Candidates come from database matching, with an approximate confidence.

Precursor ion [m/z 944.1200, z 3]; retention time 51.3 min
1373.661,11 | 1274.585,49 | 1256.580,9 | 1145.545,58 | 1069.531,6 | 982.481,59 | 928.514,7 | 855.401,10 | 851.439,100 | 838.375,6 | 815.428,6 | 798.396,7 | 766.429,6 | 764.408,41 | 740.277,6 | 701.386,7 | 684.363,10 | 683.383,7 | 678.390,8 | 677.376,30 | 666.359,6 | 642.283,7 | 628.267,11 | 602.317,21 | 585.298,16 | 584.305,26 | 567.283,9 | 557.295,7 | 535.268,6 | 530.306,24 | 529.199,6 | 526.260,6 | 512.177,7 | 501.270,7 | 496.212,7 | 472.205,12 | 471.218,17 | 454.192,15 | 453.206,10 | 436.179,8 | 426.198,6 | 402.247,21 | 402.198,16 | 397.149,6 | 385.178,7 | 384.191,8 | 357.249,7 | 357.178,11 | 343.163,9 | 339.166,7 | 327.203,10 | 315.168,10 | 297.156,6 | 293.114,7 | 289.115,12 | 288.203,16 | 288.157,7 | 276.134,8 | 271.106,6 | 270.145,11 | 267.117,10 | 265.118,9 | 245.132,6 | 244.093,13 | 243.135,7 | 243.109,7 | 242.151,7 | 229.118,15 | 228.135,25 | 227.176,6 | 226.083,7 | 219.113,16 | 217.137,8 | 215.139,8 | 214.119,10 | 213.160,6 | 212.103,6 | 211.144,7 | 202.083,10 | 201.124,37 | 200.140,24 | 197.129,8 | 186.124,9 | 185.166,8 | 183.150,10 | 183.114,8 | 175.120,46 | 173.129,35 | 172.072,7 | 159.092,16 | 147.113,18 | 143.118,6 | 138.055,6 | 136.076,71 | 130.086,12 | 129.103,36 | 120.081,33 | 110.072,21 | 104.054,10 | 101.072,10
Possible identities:
  SLSSNLVNIDQNGNVEYMSSFQNIR isolated at M+1 (prob. 45%)
  SLSSNLVNIDQN(deam)GNVEYMSSFQNIR (prob. 35%)
  SLSSNLVNIDQNGN(deam)VEYMSSFQNIR (prob. 5%)
Fragment ions under the best match:
101.072 → Imm-Q
104.054 → Imm-M
120.081 → Imm-F
136.076 → Imm-Y
172.072 → internal-NG
173.129 → a2+
175.120 → y1+
183.114 → b2-H2O+
185.166 → internal-LV-CO
186.124 → internal-VN-CO
200.140 → internal-NL-CO
201.124 → b2+
202.083 → internal-SN
213.160 → internal-LV
214.119 → internal-VN
228.135 → internal-NL
229.118 → internal-ID
243.109 → internal-QN
244.093 → internal-DQ
265.118 → internal-EY-CO
270.145 → b3-H2O+
271.106 → internal-SSN-H2O
276.134 → internal-FQ
288.157 → b3+
288.203 → y2+
289.115 → internal-SSN
293.114 → internal-EY
297.156 → internal-SNL-H2O
315.168 → internal-SNL
327.203 → internal-NLV
343.163 → internal-NID
357.178 → b4-H2O+
402.198 → internal-LSSN
402.247 → y3+
471.218 → b5-H2O+
472.205 → b5-NH3+
530.306 → y4+
584.305 → b6-H2O+
602.317 → b6+
677.376 → y5+
684.363 → b7-NH3+
701.386 → b7+
764.408 → y6+
798.396 → b8-NH3+
815.428 → b8+
851.439 → y7+
928.514 → b9+
982.481 → y8+
1145.545 → y9+
1256.580 → y10-H2O+
1274.585 → y10+
1373.661 → y11+

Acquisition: The sample originates from Homo sapiens. Conditions of this sample: material: ejaculated spermatozoa. Protein cleavage by trypsin. How were the ions fragmented? By HCD.